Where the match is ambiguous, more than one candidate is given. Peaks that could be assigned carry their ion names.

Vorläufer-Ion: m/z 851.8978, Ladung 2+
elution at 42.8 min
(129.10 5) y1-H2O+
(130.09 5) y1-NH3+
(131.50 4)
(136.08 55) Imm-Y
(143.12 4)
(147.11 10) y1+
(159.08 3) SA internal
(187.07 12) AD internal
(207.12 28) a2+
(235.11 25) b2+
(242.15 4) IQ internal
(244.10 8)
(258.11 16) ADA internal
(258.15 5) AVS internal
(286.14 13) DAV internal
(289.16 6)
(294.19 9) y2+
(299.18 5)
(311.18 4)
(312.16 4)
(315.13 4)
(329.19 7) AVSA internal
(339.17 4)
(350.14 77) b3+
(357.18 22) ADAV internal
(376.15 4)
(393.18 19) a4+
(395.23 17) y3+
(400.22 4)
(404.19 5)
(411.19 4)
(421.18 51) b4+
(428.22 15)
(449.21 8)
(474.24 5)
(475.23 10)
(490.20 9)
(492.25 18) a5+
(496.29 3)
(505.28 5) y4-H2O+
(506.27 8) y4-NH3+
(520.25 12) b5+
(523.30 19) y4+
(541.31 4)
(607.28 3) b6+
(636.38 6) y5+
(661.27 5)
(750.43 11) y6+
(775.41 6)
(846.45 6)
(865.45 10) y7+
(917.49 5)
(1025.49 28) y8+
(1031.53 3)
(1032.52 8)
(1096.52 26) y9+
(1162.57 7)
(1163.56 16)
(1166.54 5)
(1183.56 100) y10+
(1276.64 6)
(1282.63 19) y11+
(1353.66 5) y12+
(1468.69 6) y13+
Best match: YADAVSAC(+57.02)DNIQTFK (highly likely, 90%)
Elemental formula: C73H111N19O26S | Precursor error: +8.3 ppm | Bonds covered: 13 of 14 | Protein match: Glutamine synthetase (glnA, A0A1D2LWE1) | Location: 200-214 | Taxon: Brochothrix thermosphacta | Neutral mass: 1701.781 Da | Residues whose order the peaks leave open: Y1-A2

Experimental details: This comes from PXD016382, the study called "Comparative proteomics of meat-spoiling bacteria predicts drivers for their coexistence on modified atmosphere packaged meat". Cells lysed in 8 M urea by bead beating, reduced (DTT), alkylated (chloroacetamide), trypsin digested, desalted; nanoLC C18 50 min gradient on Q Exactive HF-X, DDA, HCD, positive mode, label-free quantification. Recorded for this sample: material: bacterial cells; medium: meat simulation medium; time: exponential growth phase. The sample was digested using trypsin. The peptide ions were fragmented by HCD; the mass spectrometer was Q Exactive HF-X.